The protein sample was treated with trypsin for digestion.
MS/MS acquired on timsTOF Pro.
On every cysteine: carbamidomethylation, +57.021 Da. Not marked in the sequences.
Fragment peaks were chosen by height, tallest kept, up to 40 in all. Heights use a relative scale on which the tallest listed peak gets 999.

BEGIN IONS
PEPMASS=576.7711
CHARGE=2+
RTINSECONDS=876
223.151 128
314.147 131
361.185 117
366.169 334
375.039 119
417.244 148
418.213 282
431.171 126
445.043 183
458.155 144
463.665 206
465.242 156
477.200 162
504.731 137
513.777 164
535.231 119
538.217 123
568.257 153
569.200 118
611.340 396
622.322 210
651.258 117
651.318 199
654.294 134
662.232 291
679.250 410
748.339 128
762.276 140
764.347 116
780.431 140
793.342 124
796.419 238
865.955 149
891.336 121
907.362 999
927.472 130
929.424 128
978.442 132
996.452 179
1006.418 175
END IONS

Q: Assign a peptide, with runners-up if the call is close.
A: (pyro)-QNMGQHLDVK - 99%

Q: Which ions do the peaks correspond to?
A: y5 = 611.34; y7 = 796.42; b6 = 679.25; b8 = 907.36; b9 = 1006.42; b6-17 = 662.23; a6 = 651.26; parent-17(2+) = 568.26; HLD internal = 366.17

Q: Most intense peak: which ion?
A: You are looking at b8 at m/z 907.362, which corresponds to the first 8 residues (QNMGQHLD), charge 1+.

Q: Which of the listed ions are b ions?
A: b6, b8 and b9.

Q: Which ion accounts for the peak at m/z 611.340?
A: m/z 611.340 is identified as y5, representing the last 5 residues (HLDVK), charge 1+.

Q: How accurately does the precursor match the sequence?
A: The calculated m/z is 576.7769, so the error is -10.1 ppm.